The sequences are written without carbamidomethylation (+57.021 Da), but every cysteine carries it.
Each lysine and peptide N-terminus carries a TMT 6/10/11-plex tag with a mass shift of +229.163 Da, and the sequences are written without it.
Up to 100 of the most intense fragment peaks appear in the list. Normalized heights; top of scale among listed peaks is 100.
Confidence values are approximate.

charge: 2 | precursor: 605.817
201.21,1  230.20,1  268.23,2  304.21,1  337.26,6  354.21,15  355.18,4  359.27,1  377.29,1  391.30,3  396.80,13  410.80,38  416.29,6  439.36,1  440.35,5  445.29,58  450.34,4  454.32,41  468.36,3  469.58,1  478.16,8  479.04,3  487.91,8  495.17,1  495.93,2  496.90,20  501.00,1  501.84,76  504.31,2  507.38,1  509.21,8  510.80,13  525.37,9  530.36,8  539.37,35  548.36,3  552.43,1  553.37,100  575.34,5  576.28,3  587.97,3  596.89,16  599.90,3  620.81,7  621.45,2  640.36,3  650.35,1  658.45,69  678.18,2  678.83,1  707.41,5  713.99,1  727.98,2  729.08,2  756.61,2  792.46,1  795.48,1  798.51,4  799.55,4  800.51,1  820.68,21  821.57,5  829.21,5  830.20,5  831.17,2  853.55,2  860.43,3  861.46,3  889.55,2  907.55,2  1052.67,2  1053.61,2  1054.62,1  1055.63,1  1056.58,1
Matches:
1. GEHPGLSIGD: 0.99
Formula: C49[13C]4H84N13[15N]O18; Share of listed intensity explained: 55%; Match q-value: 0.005; Neutral mass: 1209.619 Da; Termini: one end was not made by the enzyme
What each peak is: b5++ at 354.21 | y4 at 391.30 | b6++ at 410.80 | b2 at 416.29 | b7++ at 454.32 | b8++ at 510.80 | a3 at 525.37 | b9-H2O++ at 530.36 | b9++ at 539.37 | b3 at 553.37 | parent-H2O++ at 596.89 | y7-H2O at 640.36 | y7 at 658.45 | b5 at 707.41 | b6 at 820.68 | b6 isotope at 821.57 | b7-H2O at 889.55

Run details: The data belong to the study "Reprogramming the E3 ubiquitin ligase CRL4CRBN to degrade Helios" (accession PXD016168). Source species: Homo sapiens. The sample: run type: fraction series; strain: Jurkat; material: cells; health: T-cell acute lymphoblastic leukemia cell line; time: 4 hours; tmt channels: vehicle (DMSO) x3, ALV1 1 µM, ALV2 1 µM; fraction: 16. Cleavage enzyme: trypsin. Fragmentation: CID; instrument: Orbitrap Fusion Lumos. Low-resolution MS/MS; allow 0.5 m/z on fragment masses.